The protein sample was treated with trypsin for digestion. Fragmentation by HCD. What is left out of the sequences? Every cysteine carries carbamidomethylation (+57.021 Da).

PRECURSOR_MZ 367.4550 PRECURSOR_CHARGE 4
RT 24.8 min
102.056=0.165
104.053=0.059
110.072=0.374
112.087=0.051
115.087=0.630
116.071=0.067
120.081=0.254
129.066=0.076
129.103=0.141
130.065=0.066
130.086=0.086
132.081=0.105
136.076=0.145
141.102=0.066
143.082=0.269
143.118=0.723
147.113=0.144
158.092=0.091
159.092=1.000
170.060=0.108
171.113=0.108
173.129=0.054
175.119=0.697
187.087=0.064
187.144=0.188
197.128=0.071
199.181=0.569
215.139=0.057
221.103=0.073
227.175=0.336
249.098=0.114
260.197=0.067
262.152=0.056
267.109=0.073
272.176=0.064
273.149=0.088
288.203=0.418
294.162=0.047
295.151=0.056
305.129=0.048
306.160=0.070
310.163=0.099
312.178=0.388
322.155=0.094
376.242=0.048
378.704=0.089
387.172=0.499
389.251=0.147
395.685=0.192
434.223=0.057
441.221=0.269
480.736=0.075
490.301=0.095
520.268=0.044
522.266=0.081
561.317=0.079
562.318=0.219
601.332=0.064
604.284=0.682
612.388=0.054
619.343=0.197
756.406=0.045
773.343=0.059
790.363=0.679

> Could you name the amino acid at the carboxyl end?
Arginine (R).

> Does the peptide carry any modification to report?
Nope.

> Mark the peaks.
immonium E = 102.056, immonium H = 110.072, immonium R-17 = 112.087, y1-17 = 158.092, y1 = 175.119, a2 = 199.181, b2 = 227.175, y2 = 288.203, y6(2+) = 378.704, y3 = 389.251, y7-17(2+) = 434.223, y4 = 490.301, y5-18 = 601.332, y5 = 619.343, y6 = 756.406

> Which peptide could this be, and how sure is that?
{"IILNEQHETTIR": 0.99}

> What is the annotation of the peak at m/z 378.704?
The ion y6(2+) accounts for m/z 378.704: the last 6 residues (HETTIR), charge 2+.

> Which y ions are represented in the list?
y1, y2, y3, y4, y5 and y6.

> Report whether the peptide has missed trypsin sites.
None.